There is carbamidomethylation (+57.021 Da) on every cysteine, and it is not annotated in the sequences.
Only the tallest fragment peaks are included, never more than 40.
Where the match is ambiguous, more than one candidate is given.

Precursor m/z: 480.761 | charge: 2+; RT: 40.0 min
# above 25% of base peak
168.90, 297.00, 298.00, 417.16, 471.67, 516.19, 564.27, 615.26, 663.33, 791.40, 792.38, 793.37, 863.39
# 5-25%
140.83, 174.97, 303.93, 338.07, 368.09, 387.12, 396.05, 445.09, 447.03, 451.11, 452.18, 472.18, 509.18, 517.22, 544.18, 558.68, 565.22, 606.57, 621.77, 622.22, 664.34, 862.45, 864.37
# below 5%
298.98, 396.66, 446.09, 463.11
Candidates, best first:
* PAEFVIER, 0.99
Formula: C44H69N11O13
Explained intensity: 58%
Bonds covered: 7 of 7
Observed mass: 959.507 Da
Order not fixed by the main ion series: none
Peak identities: b2 (168.90), y1 (174.97), y2 (303.93), y6^2 (396.66), y3 (417.16), b4 (445.09), b4 isotope (446.09), precursor-H2O^2 (471.67), y4 (516.19), y4 isotope (517.22), b5 (544.18), y5 (663.33), y5 isotope (664.34), y6 (792.38), y6 isotope (793.37), y7 (863.39), y7 isotope (864.37)

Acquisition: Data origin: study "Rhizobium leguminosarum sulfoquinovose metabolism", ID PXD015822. Material from Rhizobium cf. leguminosarum was analysed. Sample details: material: whole cell lysate; treatment: sulfoquinovose. Protein digestion was performed with trypsin. Note that the data were acquired on LTQ Orbitrap Elite with CID fragmentation. Low-resolution MS/MS; allow 0.5 m/z on fragment masses.